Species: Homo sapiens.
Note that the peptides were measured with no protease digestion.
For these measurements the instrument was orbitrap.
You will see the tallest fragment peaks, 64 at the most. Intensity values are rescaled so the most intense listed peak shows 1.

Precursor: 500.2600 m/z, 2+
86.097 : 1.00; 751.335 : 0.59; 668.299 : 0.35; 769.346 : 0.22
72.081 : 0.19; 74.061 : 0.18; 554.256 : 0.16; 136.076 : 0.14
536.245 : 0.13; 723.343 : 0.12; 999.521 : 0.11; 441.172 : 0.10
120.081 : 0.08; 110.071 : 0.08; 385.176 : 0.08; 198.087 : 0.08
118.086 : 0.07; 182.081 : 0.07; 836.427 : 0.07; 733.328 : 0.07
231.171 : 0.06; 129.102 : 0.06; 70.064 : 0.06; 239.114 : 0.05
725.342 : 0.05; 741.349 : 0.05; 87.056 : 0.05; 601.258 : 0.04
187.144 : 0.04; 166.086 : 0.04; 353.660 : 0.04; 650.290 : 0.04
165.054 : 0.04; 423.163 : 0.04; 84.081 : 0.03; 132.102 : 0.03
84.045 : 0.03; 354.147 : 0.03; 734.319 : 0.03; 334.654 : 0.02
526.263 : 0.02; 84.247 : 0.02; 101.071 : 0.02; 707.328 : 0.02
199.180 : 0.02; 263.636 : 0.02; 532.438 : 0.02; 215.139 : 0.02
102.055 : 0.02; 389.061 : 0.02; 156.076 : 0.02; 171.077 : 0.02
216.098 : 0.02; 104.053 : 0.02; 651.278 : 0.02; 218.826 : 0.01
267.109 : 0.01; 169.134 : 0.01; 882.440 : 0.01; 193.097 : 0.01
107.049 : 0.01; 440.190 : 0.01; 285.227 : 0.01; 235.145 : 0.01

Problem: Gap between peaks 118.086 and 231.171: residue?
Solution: The separation is 113.085, consistent with leucine or isoleucine (L/I) at residue mass 113.084.

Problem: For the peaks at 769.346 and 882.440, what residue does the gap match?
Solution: Spacing 113.094 -> leucine or isoleucine (L/I), residue mass 113.084.

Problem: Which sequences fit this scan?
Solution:
1. HTDSLNTLV (99%)

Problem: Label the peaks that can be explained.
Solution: [(72.081, "immonium V"), (74.061, "immonium T"), (86.097, "immonium L/I"), (87.056, "immonium N"), (110.071, "immonium H"), (118.086, "y1"), (187.144, "int TL-CO"), (198.087, "int NT-H2O"), (215.139, "int TL"), (216.098, "int NT"), (231.171, "y2"), (239.114, "b2"), (334.654, "b6²⁺"), (385.176, "b7²⁺"), (423.163, "b4-H2O"), (441.172, "b4"), (526.263, "a5"), (536.245, "b5-H2O"), (554.256, "b5"), (650.290, "b6-H2O"), (651.278, "b6-NH3"), (668.299, "b6"), (741.349, "a7"), (751.335, "b7-H2O"), (769.346, "b7"), (882.440, "b8")]

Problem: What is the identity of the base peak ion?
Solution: The ion immonium L/I accounts for m/z 86.097: the immonium ion of leucine or isoleucine.

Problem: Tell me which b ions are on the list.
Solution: b2, b4, b5, b6, b7 and b8.